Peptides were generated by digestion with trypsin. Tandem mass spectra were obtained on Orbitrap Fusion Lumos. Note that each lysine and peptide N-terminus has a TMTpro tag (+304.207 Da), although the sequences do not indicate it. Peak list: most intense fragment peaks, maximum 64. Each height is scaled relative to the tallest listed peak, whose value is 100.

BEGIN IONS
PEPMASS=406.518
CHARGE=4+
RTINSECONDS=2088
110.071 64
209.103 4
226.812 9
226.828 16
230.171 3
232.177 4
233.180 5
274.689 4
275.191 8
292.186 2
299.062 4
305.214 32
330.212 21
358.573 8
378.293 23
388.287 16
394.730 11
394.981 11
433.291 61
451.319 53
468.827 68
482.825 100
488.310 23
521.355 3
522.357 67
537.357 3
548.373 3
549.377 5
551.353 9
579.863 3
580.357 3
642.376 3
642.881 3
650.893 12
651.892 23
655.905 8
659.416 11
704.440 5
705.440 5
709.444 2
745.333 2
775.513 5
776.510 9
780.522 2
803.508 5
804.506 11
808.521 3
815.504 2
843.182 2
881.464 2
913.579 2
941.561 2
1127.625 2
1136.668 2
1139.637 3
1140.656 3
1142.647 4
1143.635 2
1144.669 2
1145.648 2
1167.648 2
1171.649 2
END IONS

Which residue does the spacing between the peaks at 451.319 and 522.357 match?
The residue matching the gap of 71.038 is alanine (A), residue mass 71.037.

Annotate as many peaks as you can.
ion	m/z
y1	451.32
y2	522.36
y3	659.42
y3²⁺	330.21
y5	815.50
b3²⁺	433.29
b4²⁺	482.83
b5²⁺	551.35
internal HA	209.10
imm H	110.07
whole tag	305.21

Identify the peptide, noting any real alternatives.
AKGVHAK
Posterior probability: 0.98